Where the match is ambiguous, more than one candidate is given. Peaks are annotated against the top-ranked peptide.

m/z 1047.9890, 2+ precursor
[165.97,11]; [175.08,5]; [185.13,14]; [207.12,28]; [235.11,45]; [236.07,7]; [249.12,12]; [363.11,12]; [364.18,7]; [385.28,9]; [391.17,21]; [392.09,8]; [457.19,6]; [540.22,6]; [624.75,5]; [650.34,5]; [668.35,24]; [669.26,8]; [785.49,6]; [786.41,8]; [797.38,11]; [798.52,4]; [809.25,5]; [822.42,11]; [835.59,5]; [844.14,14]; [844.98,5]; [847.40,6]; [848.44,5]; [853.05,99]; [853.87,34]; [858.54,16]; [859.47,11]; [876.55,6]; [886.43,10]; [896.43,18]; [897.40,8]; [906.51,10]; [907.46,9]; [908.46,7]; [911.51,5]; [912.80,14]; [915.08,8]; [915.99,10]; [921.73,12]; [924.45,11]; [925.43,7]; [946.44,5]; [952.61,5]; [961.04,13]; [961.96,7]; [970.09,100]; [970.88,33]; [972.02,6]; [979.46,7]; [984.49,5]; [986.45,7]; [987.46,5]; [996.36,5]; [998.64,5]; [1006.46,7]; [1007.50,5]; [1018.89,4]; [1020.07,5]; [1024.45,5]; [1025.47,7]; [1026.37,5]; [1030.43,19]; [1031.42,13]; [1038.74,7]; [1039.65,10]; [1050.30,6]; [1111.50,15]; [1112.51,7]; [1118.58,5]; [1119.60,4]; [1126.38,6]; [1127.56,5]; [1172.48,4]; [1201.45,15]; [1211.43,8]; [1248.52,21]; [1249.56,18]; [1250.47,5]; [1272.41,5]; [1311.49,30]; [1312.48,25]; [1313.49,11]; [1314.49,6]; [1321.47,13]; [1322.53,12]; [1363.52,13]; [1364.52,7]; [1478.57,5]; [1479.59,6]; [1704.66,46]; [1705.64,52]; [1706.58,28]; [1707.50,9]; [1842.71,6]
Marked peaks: 185.13 is y1+ +R[Label:13C(6)15N(4)]; 385.28 is y3+ +SL; 668.35 is y6+ +GPE; 797.38 is y7+ +E; 896.43 is y8+ +V; 1024.45 is y9+ +Q; 1111.50 is y10+ +S; 1248.52 is y11+ +H; 624.75 is y11++; 1363.52 is y12+ +D; 1478.57 is y13+ +D; 1704.66 is y15+ +PE; 853.05 is y15++; 970.09 is y17++ +PH; 391.17 is b4+; 847.40 is b8+; 984.49 is b9+ +H; 650.34 is y6-H2O+; 1006.46 is y9-H2O+; 961.04 is y17-H2O++; 363.11 is a4+; 392.09 is b4+ M+1; 669.26 is y6+ M+1; 798.52 is y7+ M+1; 897.40 is y8+ M+1; 1112.51 is y10+ M+1; 1249.56 is y11+ M+1; 1364.52 is y12+ M+1; 1479.59 is y13+ M+1; 1705.64 is y15+ M+1
Peptide: GVPHPEDDHSQVEGPESLR[Label:13C(6)15N(4)] [99%]
Mods: a heavy SILAC label on R19
Formula: C81[13C]6H133N23[15N]4O33
Calculated monoisotopic mass: 2093.9642 Da
Mass error: -0.3 ppm
Explained intensity: 44%
Bond coverage: 12 of 18
Taxon: Homo sapiens
Residues whose order the peaks leave open: G1-V2, P3-H4, P5-E6, G14-E16, S17-L18

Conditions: Sample origin: Homo sapiens. Measured on Orbitrap Fusion. Low-resolution MS/MS; allow 0.5 m/z on fragment masses.